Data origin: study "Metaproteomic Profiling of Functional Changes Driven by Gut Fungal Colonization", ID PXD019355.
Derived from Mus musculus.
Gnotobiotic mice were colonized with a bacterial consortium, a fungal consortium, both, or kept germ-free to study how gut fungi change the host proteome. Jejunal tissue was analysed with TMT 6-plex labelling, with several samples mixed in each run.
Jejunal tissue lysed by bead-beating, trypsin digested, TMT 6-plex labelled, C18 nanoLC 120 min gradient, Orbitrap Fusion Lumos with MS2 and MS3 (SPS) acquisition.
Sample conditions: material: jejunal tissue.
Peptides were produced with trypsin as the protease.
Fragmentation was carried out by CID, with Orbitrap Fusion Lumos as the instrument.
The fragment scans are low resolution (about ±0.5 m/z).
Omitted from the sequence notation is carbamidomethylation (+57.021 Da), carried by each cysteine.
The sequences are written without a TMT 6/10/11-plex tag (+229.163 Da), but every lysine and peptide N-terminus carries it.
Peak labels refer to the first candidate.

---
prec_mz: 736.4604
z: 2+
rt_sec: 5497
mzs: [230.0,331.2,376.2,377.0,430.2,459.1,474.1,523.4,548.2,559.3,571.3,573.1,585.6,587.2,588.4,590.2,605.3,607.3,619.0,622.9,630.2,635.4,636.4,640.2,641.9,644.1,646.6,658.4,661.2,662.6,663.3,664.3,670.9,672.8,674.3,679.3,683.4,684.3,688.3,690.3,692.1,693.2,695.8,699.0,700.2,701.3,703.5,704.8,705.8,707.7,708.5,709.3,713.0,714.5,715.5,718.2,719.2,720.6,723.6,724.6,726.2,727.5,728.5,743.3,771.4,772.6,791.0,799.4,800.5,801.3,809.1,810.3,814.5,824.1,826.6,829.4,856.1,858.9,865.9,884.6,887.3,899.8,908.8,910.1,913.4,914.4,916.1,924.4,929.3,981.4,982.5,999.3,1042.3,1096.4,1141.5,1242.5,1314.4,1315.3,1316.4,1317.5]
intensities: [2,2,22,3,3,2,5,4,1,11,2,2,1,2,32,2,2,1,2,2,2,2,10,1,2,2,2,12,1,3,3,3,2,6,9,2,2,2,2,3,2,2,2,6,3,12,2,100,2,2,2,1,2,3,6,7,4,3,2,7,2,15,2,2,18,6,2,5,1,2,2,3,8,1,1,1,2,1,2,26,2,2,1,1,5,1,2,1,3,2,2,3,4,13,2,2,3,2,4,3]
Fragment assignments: y1 376.2; y1 M+1 377.0; b2 430.2; b3 559.3; y3 588.4; b4 658.4; y4 701.3; precursor-H2O²⁺ 727.5; b5 771.4; y5 814.5; b6 884.6; y6 913.4; y6 M+1 914.4; b8 1096.4
Call: TVEVLLPDK
Match confidence: 0.99
Chemical formula: C62[13C]8H120N12[15N]2O19
Calculated monoisotopic mass: 1470.9063 Da
Mass error: -0.1 ppm
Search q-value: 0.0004
Protein match: SEC14-like protein 2 (Sec14l2, Q99J08)
Position in protein: 380-388
Protein's organism: Mus musculus
Residues the ladder does not order: T1-V2, P7-D8